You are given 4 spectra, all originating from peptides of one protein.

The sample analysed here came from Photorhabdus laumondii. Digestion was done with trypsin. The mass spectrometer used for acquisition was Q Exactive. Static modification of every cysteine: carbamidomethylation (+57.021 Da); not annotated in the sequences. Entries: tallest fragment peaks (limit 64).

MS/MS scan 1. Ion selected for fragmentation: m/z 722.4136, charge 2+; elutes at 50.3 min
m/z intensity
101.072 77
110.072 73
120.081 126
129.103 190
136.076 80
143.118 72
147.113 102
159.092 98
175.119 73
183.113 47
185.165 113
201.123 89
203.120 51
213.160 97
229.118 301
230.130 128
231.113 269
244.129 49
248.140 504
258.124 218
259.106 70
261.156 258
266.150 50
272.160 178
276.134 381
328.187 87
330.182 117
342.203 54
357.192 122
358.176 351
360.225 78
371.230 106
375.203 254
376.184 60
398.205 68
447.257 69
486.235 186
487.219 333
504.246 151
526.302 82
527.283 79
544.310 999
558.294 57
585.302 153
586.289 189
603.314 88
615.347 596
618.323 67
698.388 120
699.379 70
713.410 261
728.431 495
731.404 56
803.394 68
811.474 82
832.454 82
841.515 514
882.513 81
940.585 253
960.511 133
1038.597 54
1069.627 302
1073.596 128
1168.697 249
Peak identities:
147.113: y1
261.156: y2
360.225: y3
447.257: y4
544.310: y5
615.347: y6
728.431: y7
841.515: y8
940.585: y9
1069.627: y10
1168.697: y11
276.134: b2
375.203: b3
504.246: b4
603.314: b5
129.103: y1-H2O
244.129: y2-NH3
526.302: y5-H2O
527.283: y5-NH3
258.124: b2-H2O
259.106: b2-NH3
357.192: b3-H2O
358.176: b3-NH3
486.235: b4-H2O
487.219: b4-NH3
585.302: b5-H2O
586.289: b5-NH3
698.388: b6-H2O
811.474: b7-H2O
882.513: b8-H2O
101.072: a1
248.140: a2
713.410: parent-H2O++
185.165: internal VI-CO
201.123: internal VE-CO
213.160: internal VI
229.118: internal VE
328.187: internal VEV
342.203: internal EVI
376.184: internal FVE
398.205: internal PSVN
120.081: imm F
Proposed peptides:
1. QFVEVIIAPSVNK 99%
Probably co-isolated: SALVIQTLASGEVR, 2+, precursor 722.41. Ions: y1 175.119, b3 272.160, b4 371.230, y6 618.323, y7 731.404, y8 832.454, y9 960.511, y10 1073.596

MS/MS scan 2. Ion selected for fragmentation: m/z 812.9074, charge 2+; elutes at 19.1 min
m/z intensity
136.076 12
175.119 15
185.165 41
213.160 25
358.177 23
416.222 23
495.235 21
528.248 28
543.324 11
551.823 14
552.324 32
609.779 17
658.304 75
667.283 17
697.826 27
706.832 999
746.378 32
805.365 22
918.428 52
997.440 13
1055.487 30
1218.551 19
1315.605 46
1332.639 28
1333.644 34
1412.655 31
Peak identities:
175.119: y1
416.222: y4
746.378: y7
918.428: y9
1055.487: y10
528.248: y10++
1218.551: y11
609.779: y11++
1315.605: y12
658.304: y12++
1412.655: y13
706.832: y13++
213.160: b2
697.826: y13-H2O++
552.324: b5-H2O
185.165: a2
358.177: internal PPY
495.235: internal PPYH
667.283: internal PPYHGD
136.076: imm Y
Proposed peptides:
1. LVPPYHGDTTQPSGR 99%

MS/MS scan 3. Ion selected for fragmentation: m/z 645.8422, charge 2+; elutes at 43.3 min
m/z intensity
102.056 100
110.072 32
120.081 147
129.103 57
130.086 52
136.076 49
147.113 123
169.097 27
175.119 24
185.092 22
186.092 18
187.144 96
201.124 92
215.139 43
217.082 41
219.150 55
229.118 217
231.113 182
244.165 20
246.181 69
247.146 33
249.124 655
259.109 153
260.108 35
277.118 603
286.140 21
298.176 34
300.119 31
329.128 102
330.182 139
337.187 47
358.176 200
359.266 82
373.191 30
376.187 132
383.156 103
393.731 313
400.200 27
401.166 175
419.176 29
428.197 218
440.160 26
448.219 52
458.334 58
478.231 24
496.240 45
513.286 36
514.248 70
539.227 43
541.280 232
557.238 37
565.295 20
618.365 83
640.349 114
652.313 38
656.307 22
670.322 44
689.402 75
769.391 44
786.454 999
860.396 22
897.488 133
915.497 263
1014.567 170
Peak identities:
147.113: y1
246.181: y2
359.266: y3
458.334: y4
618.365: y5
689.402: y6
786.454: y7
393.731: y7++
915.497: y8
1014.567: y9
277.118: b2
376.187: b3
129.103: y1-H2O
130.086: y1-NH3
897.488: y8-H2O
259.109: b2-H2O
358.176: b3-H2O
102.056: a1
249.124: a2
169.097: internal PA
201.124: internal VE-CO
219.150: internal FV-CO
229.118: internal VE
247.146: internal FV
260.108: internal CV
329.128: internal PAC
373.191: internal CVI
428.197: internal PACV
541.280: internal PACVI
640.349: internal PACVIV
120.081: imm F
Proposed peptides:
1. EFVEPACVIVK 99%

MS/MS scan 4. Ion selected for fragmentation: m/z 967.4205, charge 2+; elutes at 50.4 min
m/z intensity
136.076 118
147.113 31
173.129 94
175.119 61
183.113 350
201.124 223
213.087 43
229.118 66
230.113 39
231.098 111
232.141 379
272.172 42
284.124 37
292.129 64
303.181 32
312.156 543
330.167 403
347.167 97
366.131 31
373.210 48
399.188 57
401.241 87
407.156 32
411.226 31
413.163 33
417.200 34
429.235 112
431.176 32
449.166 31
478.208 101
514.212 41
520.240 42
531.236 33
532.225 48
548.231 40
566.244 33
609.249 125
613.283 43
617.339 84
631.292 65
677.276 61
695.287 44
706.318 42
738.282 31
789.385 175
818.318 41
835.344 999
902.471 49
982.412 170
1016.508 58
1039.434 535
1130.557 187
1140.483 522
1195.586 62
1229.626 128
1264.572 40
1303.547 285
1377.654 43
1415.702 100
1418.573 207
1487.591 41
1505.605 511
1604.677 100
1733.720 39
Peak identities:
175.119: y1
232.141: y2
347.167: y3
478.208: y4
609.249: y5
835.344: y7
982.412: y8
1039.434: y9
1140.483: y10
1303.547: y11
1418.573: y12
1505.605: y13
1604.677: y14
1733.720: y15
201.124: b2
330.167: b3
429.235: b4
631.292: b6
818.318: y7-NH3
1487.591: y13-H2O
183.113: b2-H2O
312.156: b3-H2O
411.226: b4-H2O
613.283: b6-H2O
173.129: a2
401.241: a4
213.087: internal TE-H2O
229.118: internal EV
231.098: internal TE
366.131: internal SDY
417.200: internal TEVS
431.176: internal EVSD
136.076: imm Y
Proposed peptides:
1. VTEVSDYTGFPEMMDGR 99%

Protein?
Bifunctional purine biosynthesis protein PurH (purH, Q7N954).

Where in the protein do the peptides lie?
VTEVSDYTGFPEMMDGR (51-67), LVPPYHGDTTQPSGR (197-211), EFVEPACVIVK (277-287), QFVEVIIAPSVNK (338-350).

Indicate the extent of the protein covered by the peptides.
Coverage by residue: 56 of 529 (11%).